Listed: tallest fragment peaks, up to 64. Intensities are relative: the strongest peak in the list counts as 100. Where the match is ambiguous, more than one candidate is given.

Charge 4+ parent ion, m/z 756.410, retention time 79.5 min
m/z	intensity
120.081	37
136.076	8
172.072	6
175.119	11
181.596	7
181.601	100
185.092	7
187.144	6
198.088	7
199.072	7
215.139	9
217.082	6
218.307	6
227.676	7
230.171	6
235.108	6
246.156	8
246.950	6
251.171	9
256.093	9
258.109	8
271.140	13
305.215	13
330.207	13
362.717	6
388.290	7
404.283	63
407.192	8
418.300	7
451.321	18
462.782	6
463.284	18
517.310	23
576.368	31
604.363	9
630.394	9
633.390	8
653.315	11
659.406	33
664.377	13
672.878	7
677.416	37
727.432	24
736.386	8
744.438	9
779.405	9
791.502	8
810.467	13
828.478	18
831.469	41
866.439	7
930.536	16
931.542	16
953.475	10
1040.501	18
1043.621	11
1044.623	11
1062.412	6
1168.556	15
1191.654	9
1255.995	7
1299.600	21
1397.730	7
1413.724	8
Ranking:
#1 [TMTpro]-GTITIQDTGIGMTQEELVSNLGTIAR: 0.90
Chemical formula: C122[13C]7H221N33[15N]2O45S
Calculated mass: 3021.5977 Da
Share of listed intensity explained: 32%
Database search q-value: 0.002
From protein: Heat shock protein 75 kDa, mitochondrial (Trap1, Q9CQN1)
Taxon: Mus musculus
Residues the ladder does not order: G1-T2, I5-G9, I10-E16, G22-I24
Identified fragments: 831.47 -> y8 | 677.42 -> b4 | 659.41 -> b4-H2O | 576.37 -> b3 | 517.31 -> y5 | 463.28 -> b2 | 931.54 -> y9 isotope | 930.54 -> y9 | 305.22 -> tag ion | 1044.62 -> y10 isotope | 175.12 -> y1 | 1043.62 -> y10 | 744.44 -> y7 | 1191.65 -> b9 | 630.39 -> y6 | 246.16 -> y2

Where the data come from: Sample species: Mus musculus. The sample was digested using trypsin. Instrument = Orbitrap Eclipse; fragmentation = HCD.